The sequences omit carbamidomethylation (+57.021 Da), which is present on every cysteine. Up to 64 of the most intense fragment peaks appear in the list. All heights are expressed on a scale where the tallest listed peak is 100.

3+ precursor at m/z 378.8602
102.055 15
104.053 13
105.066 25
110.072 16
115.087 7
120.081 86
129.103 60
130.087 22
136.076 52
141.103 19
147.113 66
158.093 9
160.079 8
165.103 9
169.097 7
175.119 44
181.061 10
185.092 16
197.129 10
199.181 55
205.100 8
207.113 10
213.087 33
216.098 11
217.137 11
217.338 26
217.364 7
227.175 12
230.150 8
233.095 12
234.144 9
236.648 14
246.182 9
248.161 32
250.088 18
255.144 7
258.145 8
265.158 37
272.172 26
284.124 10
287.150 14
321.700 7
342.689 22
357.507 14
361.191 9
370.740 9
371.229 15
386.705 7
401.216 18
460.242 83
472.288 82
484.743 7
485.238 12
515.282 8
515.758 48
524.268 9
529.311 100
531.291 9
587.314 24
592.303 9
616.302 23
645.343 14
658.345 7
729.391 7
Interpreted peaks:
  175.119 y1 +R
  616.302 y5
  386.705 y6++ +R
  460.242 y7++ +F
  524.268 y8++ +Q
  216.098 b2 +SQ
  158.093 y1-NH3
  515.758 y8-NH3++
  102.055 imm(E)
  120.081 imm(F)
Suggested sequence: SQFRPENTR - almost certain, 99%
PTMs: none | Molecular formula: C47H75N17O16 | Error: +0.9 ppm | Share of listed intensity explained: 24% | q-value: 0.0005 | Source protein: Neuroserpin (SERPINI1, Q99574) | Location: 192-200 | Organism: Homo sapiens | Observed mass: 1133.559 Da

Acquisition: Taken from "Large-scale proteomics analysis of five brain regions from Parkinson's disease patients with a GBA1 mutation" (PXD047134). The sample was taken from Homo sapiens. The sample: material: brain tissue; clinical group: idiopathic Parkinson's disease. For digestion, trypsin was used. Instrument: Q Exactive HF; fragmentation: HCD.